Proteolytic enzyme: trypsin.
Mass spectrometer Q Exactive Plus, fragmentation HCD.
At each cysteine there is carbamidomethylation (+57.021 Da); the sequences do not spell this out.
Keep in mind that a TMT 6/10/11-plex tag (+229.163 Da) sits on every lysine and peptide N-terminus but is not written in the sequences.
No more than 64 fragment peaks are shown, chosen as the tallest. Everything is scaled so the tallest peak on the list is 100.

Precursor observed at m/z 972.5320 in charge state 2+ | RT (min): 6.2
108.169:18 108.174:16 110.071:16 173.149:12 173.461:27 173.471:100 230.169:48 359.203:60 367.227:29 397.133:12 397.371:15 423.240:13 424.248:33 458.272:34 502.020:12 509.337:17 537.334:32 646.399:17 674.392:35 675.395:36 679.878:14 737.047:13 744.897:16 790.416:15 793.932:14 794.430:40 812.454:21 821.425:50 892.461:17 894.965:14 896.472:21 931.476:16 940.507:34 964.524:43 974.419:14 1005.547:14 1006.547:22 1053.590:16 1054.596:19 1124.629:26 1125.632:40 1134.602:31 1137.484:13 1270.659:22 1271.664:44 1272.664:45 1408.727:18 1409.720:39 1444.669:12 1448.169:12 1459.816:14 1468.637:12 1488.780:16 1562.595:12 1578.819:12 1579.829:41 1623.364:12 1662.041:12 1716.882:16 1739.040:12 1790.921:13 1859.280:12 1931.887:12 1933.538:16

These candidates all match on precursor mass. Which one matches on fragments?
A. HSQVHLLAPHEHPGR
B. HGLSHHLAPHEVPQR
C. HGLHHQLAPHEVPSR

Answer: C
The matched b and y ions number 2 for A, 3 for B and 10 for C.

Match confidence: firm, 99%
Assigned peaks: immonium H 110.071 | intact tag 230.169 | y(3) 359.203 | b(1) 367.227 | b(2) 424.248 | y(4) 458.272 | a(3) 509.337 | b(3) 537.334 | a(4) 646.399 | b(4) 674.392 | y(7) 821.425 | y(8) 892.461 | y(9) 1005.547 | y(11) 1270.659